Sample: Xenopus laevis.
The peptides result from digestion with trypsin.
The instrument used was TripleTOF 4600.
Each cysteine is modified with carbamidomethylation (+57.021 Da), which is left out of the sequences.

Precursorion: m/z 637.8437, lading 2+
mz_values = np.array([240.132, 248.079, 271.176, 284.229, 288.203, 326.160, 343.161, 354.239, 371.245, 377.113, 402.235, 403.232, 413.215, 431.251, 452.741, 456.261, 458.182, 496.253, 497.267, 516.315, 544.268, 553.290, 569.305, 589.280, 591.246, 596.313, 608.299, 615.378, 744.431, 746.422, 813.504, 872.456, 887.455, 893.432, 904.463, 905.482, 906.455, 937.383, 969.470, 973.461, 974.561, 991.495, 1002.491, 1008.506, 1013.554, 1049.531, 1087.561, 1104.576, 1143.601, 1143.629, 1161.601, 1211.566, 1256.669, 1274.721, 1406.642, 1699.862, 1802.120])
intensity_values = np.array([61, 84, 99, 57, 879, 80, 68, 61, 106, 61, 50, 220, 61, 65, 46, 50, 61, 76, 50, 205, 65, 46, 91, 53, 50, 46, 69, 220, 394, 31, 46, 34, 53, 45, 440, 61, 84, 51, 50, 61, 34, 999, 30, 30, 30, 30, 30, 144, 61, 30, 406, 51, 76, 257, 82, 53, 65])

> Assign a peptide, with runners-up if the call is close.
LGLSCEVIDLR
Reliability: very strong

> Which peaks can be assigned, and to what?
288.203 y2
403.232 y3
516.315 y4
615.378 y5
744.431 y6
904.463 y7
452.741 y7++
991.495 y8
496.253 y8++
1104.576 y9
1161.601 y10
872.456 b8
271.176 y2-NH3
1087.561 y9-NH3
544.268 y9-NH3++
1143.601 y10-H2O
969.470 b9-H2O
377.113 int(SCE)

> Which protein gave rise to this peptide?
2-oxoisovalerate dehydrogenase subunit beta, mitochondrial (bckdhb.S, B0BLY4), residues 278 to 288 (not unique: other genes encoding it, 2).